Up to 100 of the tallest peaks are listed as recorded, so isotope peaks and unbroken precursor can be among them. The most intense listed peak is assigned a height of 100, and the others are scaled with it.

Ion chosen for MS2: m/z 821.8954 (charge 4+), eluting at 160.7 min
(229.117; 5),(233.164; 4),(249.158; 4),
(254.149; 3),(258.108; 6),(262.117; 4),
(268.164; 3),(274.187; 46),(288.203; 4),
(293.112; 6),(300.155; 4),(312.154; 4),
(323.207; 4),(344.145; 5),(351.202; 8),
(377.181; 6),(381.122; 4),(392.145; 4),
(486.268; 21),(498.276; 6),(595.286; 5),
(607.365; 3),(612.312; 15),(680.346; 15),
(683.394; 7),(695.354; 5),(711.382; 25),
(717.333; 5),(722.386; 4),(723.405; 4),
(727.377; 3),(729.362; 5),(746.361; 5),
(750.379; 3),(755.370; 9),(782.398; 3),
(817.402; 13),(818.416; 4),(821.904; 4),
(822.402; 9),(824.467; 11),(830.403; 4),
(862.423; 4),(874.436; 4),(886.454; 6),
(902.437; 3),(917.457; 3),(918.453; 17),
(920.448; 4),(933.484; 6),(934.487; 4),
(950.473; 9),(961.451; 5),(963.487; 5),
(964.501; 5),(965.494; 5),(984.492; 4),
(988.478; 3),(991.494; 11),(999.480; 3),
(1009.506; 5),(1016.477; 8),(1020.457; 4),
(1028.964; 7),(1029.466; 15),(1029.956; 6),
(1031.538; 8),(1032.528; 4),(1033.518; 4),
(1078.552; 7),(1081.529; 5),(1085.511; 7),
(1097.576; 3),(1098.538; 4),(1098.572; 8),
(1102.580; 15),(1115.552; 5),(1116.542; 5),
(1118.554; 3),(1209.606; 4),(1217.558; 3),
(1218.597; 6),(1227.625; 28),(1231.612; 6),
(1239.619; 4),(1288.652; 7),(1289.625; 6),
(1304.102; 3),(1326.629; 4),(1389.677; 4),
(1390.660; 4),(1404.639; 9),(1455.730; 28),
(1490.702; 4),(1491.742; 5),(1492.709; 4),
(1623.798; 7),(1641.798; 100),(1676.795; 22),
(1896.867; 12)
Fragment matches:
- y2 +VR, 274.19
- y4 +PD, 486.27
- y5 +H[Carbamidomethyl], 680.35
- y6 +H, 817.40
- y7 +T, 918.45
- y8 +L, 1031.54
- y9 +A, 1102.58
- y10 +E, 1231.61
- y11 +G, 1288.65
- y12 +T, 1389.68
- y12++, 695.35
- y15 +GET, 1676.80
- y16++ +Y, 920.45
- y17 +G, 1896.87
- y18++ +C[Carbamidomethyl], 1028.96
- y19++ +I, 1085.51
- b3 +EAG, 258.11
- b8, 755.37
- b9 +F, 902.44
- b10 +N, 1016.48
- b11 +V, 1115.55
- y15-NH3++, 830.40
- y18-NH3++, 1020.46
- b11-NH3, 1098.54
- a8, 727.38
- int PGV, 254.15
- int PDV, 312.15
- int PPGV, 351.20
- int C[Carbamidomethyl]GY, 381.12
- int PPGVFN, 612.31
- y18++ isotope, 1029.47
Potential peptides:
1) EAGFPPGVFNVIC[Carbamidomethyl]GYGETTGEALTHH[Carbamidomethyl]PDVR | highly likely, 90%
Modifications: carbamidomethylation on C13 and carbamidomethylation on H26 | Monoisotopic mass: 3283.5357 Da | Intensity explained: 38% | Backbone bonds with an ion: 19 of 29 | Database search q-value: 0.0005

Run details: The sample is from Schistosoma mansoni. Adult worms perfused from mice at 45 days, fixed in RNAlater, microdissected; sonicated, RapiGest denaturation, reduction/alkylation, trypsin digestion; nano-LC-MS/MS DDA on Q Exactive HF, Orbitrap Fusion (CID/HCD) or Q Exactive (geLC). The protein sample was treated with trypsin for digestion.